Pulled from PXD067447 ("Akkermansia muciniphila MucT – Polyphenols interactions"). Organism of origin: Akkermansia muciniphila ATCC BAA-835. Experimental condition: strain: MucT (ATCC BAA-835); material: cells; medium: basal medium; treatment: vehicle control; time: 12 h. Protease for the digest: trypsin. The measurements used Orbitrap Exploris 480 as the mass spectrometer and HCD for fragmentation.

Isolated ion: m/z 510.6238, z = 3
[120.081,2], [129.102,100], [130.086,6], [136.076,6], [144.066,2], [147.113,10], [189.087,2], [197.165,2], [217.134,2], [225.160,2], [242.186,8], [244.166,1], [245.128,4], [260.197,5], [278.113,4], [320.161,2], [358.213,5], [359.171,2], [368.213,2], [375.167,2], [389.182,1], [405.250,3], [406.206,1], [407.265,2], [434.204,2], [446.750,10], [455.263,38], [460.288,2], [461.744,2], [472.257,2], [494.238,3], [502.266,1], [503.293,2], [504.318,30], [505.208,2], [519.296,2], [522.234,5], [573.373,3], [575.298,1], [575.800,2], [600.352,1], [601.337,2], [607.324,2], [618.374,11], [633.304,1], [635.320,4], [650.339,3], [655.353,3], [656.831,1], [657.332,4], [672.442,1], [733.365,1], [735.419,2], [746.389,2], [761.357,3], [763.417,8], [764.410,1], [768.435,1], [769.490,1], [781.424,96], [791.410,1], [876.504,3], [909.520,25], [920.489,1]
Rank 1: EARPGSYPVLVVSR
Chance of being right: 0.70
Could also be: LSKQERQDTLALK 0.05
Peak labels (top candidate):
136.076,immonium Y
460.288,y4
494.238,b5-NH3
573.373,y5
672.442,y6
733.365,a7
761.357,b7
769.490,y7